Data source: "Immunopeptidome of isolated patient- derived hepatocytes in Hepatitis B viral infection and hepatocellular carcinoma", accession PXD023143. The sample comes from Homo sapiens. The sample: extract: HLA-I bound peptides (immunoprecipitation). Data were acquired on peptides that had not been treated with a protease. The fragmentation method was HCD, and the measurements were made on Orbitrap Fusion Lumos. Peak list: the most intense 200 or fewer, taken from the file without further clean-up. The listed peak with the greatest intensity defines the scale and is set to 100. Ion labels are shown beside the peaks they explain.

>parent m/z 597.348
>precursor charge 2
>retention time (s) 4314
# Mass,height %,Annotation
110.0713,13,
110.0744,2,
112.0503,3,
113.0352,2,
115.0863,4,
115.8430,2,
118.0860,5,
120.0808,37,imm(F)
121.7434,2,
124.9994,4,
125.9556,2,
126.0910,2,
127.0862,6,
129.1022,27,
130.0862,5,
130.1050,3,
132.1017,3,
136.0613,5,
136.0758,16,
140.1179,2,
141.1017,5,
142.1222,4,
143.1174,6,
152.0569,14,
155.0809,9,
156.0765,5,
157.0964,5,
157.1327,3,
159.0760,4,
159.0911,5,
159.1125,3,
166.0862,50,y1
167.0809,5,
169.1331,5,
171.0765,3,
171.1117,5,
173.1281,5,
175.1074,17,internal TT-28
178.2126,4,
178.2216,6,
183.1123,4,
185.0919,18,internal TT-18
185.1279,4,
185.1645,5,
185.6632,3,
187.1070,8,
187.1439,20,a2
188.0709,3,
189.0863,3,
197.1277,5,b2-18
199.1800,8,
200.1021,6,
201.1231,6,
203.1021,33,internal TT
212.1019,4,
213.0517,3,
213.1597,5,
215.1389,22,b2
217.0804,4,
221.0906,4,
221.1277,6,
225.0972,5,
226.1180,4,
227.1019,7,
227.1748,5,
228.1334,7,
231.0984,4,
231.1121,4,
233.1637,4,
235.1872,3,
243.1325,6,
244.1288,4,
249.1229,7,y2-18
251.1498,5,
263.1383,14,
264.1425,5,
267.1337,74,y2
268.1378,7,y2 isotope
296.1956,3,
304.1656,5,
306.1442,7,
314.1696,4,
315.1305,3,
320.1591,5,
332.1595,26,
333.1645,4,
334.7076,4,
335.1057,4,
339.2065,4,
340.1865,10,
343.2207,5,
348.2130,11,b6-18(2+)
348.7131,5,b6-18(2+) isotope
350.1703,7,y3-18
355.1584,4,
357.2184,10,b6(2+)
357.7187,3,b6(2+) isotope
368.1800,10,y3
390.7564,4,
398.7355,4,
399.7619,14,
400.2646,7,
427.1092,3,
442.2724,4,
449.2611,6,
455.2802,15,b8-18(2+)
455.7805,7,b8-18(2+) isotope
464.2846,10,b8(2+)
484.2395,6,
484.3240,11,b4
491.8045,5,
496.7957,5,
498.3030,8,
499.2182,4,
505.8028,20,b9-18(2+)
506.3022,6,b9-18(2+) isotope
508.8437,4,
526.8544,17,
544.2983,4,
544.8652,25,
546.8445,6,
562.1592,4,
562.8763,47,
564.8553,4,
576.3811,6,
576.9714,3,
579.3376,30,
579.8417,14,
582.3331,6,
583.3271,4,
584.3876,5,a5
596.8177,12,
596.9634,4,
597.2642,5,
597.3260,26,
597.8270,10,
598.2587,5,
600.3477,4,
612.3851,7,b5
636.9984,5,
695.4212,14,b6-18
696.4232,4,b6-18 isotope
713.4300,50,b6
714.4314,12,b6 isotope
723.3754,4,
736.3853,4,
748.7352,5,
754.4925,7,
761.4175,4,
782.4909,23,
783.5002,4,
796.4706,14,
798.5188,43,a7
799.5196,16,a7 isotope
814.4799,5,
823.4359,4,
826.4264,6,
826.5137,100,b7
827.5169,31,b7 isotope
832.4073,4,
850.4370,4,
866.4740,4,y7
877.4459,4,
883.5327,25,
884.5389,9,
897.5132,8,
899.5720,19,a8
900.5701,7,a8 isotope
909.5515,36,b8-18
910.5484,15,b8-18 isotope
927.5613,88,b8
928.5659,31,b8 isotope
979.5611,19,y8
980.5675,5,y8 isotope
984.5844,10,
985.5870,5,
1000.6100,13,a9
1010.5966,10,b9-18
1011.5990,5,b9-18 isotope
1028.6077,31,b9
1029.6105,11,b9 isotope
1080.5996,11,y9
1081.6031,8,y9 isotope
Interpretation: ITLRQTITTF (confidence 99%)
Share of listed intensity explained: 52%
Bond coverage: 9 of 9
Source protein: Nuclear receptor coactivator 4 (NCOA4, Q13772)
Location: 145-154
Precursor neutral mass: 1192.681 Da